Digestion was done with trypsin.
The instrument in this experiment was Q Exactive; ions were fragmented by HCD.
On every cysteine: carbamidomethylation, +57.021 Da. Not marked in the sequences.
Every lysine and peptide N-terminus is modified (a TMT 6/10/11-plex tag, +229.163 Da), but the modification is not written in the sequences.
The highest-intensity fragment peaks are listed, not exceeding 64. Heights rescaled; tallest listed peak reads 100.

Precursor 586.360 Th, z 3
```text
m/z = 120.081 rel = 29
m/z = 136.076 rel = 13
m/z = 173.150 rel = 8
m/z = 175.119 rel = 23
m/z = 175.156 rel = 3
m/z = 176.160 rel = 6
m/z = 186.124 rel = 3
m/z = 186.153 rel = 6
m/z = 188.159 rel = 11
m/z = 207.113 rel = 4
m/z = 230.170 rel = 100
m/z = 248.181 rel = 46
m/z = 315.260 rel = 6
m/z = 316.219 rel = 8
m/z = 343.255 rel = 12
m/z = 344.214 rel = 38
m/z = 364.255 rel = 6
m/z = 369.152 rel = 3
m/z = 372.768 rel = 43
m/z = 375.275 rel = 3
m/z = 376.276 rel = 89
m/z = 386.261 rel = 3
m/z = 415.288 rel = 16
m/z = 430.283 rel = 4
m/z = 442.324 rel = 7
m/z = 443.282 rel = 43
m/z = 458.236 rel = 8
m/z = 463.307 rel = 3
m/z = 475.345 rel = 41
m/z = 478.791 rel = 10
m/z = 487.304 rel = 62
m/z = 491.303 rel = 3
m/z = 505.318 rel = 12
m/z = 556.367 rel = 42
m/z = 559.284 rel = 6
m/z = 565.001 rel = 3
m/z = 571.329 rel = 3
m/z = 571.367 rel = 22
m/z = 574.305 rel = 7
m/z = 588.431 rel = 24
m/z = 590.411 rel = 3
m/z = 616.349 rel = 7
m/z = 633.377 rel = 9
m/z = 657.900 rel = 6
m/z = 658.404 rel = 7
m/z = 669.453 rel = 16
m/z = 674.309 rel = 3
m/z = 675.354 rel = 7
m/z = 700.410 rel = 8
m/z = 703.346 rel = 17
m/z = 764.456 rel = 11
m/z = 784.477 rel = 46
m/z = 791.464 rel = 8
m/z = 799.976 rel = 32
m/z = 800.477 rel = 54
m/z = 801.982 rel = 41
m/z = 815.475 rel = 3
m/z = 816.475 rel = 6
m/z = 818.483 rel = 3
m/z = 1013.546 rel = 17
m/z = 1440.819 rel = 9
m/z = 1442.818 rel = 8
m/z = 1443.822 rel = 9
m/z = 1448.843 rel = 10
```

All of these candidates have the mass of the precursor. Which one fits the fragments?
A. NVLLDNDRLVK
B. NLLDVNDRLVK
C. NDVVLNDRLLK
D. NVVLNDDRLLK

Select A (NVLLDNDRLVK). Compare the matched b and y ions: 13 for A, 9 for B, 2 for C and 4 for D.

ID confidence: 99%
What each peak is: whole tag at 230.170, a1 at 316.219, b1 at 344.214, y4-NH3^2 at 364.255, y4^2 at 372.768, y1 at 376.276, a2 at 415.288, y5^2 at 430.283, b2 at 443.282, y2 at 475.345, y6-NH3^2 at 478.791, y6^2 at 487.304, b3 at 556.367, y3 at 588.431, y9^2 at 657.900, y9^2 isotope at 658.404, b4 at 669.453, b5 at 784.477, b7 at 1013.546